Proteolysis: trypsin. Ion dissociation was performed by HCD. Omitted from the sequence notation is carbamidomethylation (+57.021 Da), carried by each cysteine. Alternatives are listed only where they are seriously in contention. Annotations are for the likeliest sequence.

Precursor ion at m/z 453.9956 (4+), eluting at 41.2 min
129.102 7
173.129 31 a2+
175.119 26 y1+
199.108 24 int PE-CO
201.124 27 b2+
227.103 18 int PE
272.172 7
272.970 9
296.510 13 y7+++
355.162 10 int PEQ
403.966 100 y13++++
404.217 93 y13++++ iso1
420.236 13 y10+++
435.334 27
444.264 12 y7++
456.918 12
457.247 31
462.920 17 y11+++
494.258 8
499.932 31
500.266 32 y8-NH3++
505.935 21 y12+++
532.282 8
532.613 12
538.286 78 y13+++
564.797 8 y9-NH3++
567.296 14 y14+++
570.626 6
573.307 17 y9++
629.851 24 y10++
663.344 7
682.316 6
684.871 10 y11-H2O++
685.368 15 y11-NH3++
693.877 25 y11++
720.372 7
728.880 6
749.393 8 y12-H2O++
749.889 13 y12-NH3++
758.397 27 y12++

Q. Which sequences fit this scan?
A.
  LSPEQLEEVREATRR	high, 99%